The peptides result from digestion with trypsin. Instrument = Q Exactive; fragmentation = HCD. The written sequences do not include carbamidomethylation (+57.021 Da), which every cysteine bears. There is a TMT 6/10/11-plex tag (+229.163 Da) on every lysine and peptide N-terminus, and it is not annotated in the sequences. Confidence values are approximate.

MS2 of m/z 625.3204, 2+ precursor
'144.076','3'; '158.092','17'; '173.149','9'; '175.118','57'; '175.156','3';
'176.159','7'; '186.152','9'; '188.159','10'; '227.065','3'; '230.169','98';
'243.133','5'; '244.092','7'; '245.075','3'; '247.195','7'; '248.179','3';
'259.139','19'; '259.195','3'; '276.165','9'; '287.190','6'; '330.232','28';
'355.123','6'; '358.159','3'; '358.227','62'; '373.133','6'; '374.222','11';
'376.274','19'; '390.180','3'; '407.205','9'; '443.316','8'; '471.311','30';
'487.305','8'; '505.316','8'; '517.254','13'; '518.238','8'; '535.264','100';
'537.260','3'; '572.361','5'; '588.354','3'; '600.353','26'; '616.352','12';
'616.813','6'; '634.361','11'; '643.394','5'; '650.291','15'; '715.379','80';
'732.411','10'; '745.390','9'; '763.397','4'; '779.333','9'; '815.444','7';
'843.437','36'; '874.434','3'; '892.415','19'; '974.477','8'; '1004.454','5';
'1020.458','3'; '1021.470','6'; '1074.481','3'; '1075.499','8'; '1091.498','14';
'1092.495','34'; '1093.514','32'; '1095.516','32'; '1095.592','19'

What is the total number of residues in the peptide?
8 residues in total.

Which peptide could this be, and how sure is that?
QIEDQMTR (90%)

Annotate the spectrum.
175.12 = y1, 276.17 = y2, 407.21 = y3, 535.26 = y4, 650.29 = y5, 779.33 = y6, 892.42 = y7, 358.23 = b1, 471.31 = b2, 600.35 = b3, 715.38 = b4, 843.44 = b5, 974.48 = b6, 158.09 = y1-NH3, 259.14 = y2-NH3, 390.18 = y3-NH3, 517.25 = y4-H2O, 518.24 = y4-NH3, 330.23 = a1, 443.32 = a2, 572.36 = a3, 815.44 = a5, 616.81 = p-NH3++, 227.07 = int(ED-H2O), 243.13 = int(IE), 244.09 = int(DQ), 245.08 = int(ED), 355.12 = int(EDQ-H2O), 358.16 = int(IED), 373.13 = int(EDQ), 230.17 = intact tag
Likely interfering peptide: GSLEEEK/2 at m/z 625.35, with 374.22 = b2, 376.27 = y1, 487.31 = b3, 505.32 = y2, 616.35 = b4, 634.36 = y3, 745.39 = b5, 763.40 = y4, 874.43 = b6